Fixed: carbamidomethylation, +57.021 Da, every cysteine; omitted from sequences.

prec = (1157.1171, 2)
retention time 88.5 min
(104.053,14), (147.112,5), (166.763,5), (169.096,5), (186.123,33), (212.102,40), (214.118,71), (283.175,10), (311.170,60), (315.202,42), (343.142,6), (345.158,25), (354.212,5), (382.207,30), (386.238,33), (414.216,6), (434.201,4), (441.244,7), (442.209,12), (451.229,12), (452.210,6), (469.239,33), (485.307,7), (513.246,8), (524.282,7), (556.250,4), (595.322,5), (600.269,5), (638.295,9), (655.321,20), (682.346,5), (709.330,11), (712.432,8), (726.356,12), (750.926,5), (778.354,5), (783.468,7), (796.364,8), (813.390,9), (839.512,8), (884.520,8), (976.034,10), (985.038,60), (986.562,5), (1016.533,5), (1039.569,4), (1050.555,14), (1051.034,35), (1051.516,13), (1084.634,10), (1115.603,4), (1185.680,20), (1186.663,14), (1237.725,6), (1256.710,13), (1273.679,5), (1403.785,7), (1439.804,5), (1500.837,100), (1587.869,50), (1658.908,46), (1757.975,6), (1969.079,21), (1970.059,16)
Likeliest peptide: NVMPNVASPFATVTTANLVAPAK [99%]
Molecular formula: C103H169N27O31S | Backbone bonds with an ion: 18 of 22 | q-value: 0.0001
Matched peaks:
(104.053,14) <immonium M>, (147.112,5) <y1>, (166.763,5) <unassigned>, (169.096,5) <AP internal>, (186.123,33) <a2>, (212.102,40) <PN internal>, (214.118,71) <b2>, (283.175,10) <unassigned>, (311.170,60) <PNV internal>, (315.202,42) <y3>, (343.142,6) <MPN internal>, (345.158,25) <b3>, (354.212,5) <unassigned>, (382.207,30) <PNVA internal>, (386.238,33) <y4>, (414.216,6) <a4>, (434.201,4) <unassigned>, (441.244,7) <unassigned>, (442.209,12) <b4>, (451.229,12) <unassigned>, (452.210,6) <unassigned>, (469.239,33) <PNVAS internal>, (485.307,7) <y5>, (513.246,8) <unassigned>, (524.282,7) <unassigned>, (556.250,4) <b5>, (595.322,5) <unassigned>, (600.269,5) <unassigned>, (638.295,9) <b6-NH3>, (655.321,20) <b6>, (682.346,5) <unassigned>, (709.330,11) <b7-NH3>, (712.432,8) <y7>, (726.356,12) <b7>, (750.926,5) <y15^2>, (778.354,5) <unassigned>, (783.468,7) <y8>, (796.364,8) <b8-NH3>, (813.390,9) <b8>, (839.512,8) <unassigned>, (884.520,8) <y9>, (976.034,10) <y20-H2O^2>, (985.038,60) <y20^2>, (986.562,5) <unassigned>, (1016.533,5) <unassigned>, (1039.569,4) <unassigned>, (1050.555,14) <y21^2>, (1051.034,35) <unassigned>, (1051.516,13) <unassigned>, (1084.634,10) <y11>, (1115.603,4) <unassigned>, (1185.680,20) <y12>, (1186.663,14) <unassigned>, (1237.725,6) <unassigned>, (1256.710,13) <y13>, (1273.679,5) <unassigned>, (1403.785,7) <y14>, (1439.804,5) <unassigned>, (1500.837,100) <y15>, (1587.869,50) <y16>, (1658.908,46) <y17>, (1757.975,6) <y18>, (1969.079,21) <y20>, (1970.059,16) <unassigned>

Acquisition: The analysed material came from Marchantia polymorpha. Experimental condition: run type: fraction series; material: thallus with rhizoids; pooled conditions: Tak-1, Tak-2, Mpfer-1, Mpmri-1; extract: strong cation exchange fractionation; fraction: SCX fraction 5. Proteins were cut into peptides with trypsin. The peptide ions were fragmented by HCD; the mass spectrometer was Q Exactive Plus.